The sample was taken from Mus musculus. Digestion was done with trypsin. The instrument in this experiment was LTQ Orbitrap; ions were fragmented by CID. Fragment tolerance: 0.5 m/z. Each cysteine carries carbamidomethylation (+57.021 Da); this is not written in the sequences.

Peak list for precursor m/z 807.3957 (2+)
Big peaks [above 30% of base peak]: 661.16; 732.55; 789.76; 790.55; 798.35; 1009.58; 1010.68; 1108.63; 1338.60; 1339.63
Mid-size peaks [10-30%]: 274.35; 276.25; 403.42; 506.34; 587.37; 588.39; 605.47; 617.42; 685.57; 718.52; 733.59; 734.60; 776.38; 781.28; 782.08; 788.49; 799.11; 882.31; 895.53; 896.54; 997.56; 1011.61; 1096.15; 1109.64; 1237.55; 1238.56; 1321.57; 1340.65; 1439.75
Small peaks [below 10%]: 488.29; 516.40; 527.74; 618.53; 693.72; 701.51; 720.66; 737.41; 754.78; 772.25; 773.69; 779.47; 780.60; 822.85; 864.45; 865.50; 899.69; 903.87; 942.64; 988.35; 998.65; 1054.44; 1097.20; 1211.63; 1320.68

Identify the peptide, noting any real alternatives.
1. FQTEVNYDTLEVR	confident, 99%

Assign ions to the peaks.
274.35: y2
276.25: b2
403.42: y3
488.29: b4-H2O
506.34: b4
516.40: y4
587.37: b5-H2O
605.47: b5
617.42: y5
618.53: y5 iso1
701.51: b6-H2O
732.55: y6
733.59: y6 iso1
798.35: parent-H2O++
864.45: b7-H2O
865.50: b7-NH3
882.31: b7
895.53: y7
896.54: y7 iso1
997.56: b8
998.65: b8 iso1
1009.58: y8
1010.68: y8 iso1
1108.63: y9
1109.64: y9 iso1
1211.63: b10
1237.55: y10
1238.56: y10 iso1
1320.68: y11-H2O
1338.60: y11
1339.63: y11 iso1
1439.75: b12

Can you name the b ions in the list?
b2, b4, b5, b7, b8, b10 and b12.

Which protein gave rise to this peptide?
CUB and sushi domain-containing protein 1 (Csmd1, Q923L3), residues 803 to 815.